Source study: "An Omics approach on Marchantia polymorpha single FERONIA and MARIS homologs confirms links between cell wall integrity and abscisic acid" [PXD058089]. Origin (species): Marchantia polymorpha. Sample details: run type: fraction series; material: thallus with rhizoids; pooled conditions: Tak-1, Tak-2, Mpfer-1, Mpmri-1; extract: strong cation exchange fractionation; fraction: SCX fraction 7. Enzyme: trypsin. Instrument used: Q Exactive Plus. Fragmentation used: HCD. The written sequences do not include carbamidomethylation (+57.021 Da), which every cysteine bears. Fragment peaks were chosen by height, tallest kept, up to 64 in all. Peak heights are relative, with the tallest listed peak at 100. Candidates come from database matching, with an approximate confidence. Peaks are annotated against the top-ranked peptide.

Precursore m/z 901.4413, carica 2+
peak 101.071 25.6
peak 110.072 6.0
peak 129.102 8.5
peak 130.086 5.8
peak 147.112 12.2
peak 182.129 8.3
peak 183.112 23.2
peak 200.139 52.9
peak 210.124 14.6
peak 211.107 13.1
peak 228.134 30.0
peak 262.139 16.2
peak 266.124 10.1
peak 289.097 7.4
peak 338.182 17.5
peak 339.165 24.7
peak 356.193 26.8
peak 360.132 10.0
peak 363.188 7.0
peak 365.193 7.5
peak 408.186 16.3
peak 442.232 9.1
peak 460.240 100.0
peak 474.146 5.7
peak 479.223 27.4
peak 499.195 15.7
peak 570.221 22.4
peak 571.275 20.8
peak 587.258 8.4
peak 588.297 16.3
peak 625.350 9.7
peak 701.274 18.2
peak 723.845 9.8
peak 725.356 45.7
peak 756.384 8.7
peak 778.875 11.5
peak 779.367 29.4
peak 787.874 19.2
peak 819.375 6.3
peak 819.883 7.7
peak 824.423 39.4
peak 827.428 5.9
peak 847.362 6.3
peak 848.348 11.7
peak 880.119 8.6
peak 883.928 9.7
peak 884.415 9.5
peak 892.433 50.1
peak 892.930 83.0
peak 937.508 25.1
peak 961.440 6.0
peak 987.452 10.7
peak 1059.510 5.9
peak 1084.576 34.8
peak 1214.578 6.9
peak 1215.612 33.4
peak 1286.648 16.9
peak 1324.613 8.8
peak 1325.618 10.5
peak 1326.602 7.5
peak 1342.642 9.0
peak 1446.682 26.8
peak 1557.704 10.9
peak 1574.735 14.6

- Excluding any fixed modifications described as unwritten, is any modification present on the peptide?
  Modifications to report: none.

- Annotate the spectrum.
  y1 +K = 147.112, y2 +D = 262.139, y3 +T = 363.188, y4 +P = 460.240, y5 +Q = 588.297, y6 +H = 725.356, y7 +V = 824.423, y8 +I = 937.508, y9 +F = 1084.576, y10 +M = 1215.612, y11 +A = 1286.648, y12 +C = 1446.682, y12++ = 723.845, y13 +Q = 1574.735, y13++ = 787.874, b2 +QV = 228.134, b3 +Q = 356.193, b5 +CA = 587.258, b10 = 1214.578, b11 +Q = 1342.642, y1-H2O = 129.102, y1-NH3 = 130.086, y4-H2O = 442.232, y5-NH3 = 571.275, y13-NH3 = 1557.704, y13-H2O++ = 778.875, y13-NH3++ = 779.367, b2-H2O = 210.124, b2-NH3 = 211.107, b3-H2O = 338.182, b3-NH3 = 339.165, b4-NH3 = 499.195, b6-NH3 = 701.274, b7-H2O = 847.362, b7-NH3 = 848.348, b9-H2O = 1059.510, b11-NH3 = 1325.618, b14-H2O++ = 819.375, a1 = 101.071, a2 = 200.139, prec-H2O++ = 892.433, prec-NH3++ = 892.930, int. HQ = 266.124, int. QC = 289.097, int. QCA = 360.132, int. VHQ = 365.193, imm(H) = 110.072, b14-H2O++ M+1 = 819.883

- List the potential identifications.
  1. QVQCAMFIVHQPTDK	firm

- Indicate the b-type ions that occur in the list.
  b2, b3, b5, b10 and b11.

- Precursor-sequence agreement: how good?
  The deviation from the calculated m/z of 901.4398 is +1.6 ppm.

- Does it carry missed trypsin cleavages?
  No, none.